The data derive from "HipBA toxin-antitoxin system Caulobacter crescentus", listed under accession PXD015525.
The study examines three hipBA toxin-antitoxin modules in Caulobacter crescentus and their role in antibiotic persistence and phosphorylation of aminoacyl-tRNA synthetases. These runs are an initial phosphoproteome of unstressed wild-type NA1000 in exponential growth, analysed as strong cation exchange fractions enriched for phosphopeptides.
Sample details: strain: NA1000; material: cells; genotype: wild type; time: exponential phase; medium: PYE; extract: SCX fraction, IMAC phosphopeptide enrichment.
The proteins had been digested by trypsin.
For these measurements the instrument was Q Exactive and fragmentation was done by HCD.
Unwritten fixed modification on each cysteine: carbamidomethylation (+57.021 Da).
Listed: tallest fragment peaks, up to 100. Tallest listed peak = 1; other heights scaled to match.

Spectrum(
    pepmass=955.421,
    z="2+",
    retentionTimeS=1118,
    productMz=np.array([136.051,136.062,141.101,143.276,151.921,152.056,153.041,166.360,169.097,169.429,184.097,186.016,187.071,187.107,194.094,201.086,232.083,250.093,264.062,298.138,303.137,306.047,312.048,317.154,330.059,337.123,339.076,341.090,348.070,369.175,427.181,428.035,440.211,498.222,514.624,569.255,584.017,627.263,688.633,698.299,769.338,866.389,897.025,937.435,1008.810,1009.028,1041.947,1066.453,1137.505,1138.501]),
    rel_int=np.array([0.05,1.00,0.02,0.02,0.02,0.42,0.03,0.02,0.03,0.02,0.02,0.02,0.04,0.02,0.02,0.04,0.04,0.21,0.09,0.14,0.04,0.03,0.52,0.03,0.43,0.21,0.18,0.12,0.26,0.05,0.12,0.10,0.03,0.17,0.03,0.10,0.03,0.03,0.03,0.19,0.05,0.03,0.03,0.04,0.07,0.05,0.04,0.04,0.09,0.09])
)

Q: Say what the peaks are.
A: 187.071: y2-18 | 201.086: b2 | 298.138: b3 | 369.175: b4 | 498.222: b5 | 627.263: b6 | 698.299: b7 | 866.389: b9 | 937.435: b10 | 1066.453: b11 | 1137.505: b12 | 1138.501: b12 13C

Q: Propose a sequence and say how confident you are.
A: EAPAEEAPAAEAPAEEAAEG (prob. 99%)